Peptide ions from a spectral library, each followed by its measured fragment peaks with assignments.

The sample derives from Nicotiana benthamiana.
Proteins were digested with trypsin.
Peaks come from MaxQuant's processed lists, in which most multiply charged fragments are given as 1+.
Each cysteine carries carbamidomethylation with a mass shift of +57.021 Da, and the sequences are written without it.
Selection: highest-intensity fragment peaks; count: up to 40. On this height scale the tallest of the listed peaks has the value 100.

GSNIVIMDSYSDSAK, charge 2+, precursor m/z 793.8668
• 358.209[100%]
• 1116.487[53%] y10+
• 234.124[45%]
• 1215.559[43%] y11+
• 262.119[40%]
• 993.463[33%]
• 881.411[28%]
• 892.415[27%]
• 1254.576[26%]
• 1344.754[26%]
• 333.156[26%]
• 1003.403[22%] y9+
• 1325.608[21%]
• 120.081[21%]
• 259.104[20%] b3+
• 1140.533[19%]
• 1048.566[18%]
• 129.102[17%] y1-H2O+
• 372.187[16%] b4+
• 578.294[13%]
• 344.193[13%] a4+
• 872.361[12%] y8+
• 213.160[11%]
• 175.119[11%]
• 757.334[8%] y7+
• 471.255[8%] b5+
• 1151.516[8%]
• 147.113[8%] y1+
• 185.165[8%]
• 980.483[7%]
• 217.098[7%]
• 136.076[7%] Imm-Y
• 594.269[7%]
• 297.192[7%]
• 242.150[7%]
• 261.156[7%]
• 1098.493[6%]
• 318.145[6%]
• 245.092[6%]
• 521.272[6%]
Assignment confidence: 90%